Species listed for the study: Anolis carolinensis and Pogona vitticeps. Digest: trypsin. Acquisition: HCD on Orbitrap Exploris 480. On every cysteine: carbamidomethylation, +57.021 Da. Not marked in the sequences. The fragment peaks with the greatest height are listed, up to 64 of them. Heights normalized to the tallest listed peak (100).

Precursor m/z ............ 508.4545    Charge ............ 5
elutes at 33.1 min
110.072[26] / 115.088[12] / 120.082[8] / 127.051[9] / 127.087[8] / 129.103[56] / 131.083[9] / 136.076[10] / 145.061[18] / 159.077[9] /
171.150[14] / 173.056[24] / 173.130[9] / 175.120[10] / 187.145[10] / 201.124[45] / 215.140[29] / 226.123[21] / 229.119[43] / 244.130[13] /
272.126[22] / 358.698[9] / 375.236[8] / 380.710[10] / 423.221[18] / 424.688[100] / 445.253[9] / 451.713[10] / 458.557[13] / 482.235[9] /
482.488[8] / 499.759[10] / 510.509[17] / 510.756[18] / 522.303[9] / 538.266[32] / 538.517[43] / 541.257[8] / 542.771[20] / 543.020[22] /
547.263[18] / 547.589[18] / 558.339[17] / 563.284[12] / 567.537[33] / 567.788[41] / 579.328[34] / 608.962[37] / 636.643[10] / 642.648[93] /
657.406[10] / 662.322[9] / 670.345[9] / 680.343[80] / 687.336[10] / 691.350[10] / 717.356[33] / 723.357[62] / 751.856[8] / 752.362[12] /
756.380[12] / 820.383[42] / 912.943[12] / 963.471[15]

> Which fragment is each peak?
110.072  immonium H
120.082  immonium F
131.083  int(TG-CO)
145.061  a2
159.077  int(TG)
173.056  b2
173.130  int(IS-CO)
175.120  y1
187.145  int(IT-CO)
201.124  int(IS)
215.140  int(IT)
229.119  int(VE)
244.130  a3
272.126  b3
358.698  y6++
375.236  y3
423.221  y7++
458.557  y11+++
522.303  y4
547.263  y13+++
579.328  y5
608.962  y15+++
642.648  y16+++
680.343  y17+++
687.336  y11++
717.356  b13-NH3++
723.357  y18+++
751.856  y12++
752.362  y12++ isotope
756.380  y19+++
820.383  y13++
912.943  y15++
963.471  y16++

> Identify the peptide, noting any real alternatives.
DGVVEITGKHEERQDEHGFISR (firm, 99%)

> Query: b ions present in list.
b2 and b3.

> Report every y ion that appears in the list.
y1, y3, y4, y5, y6, y7, y11, y12, y13, y15, y16, y17, y18 and y19.

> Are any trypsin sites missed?
The peptide has 2, after K9 and R13.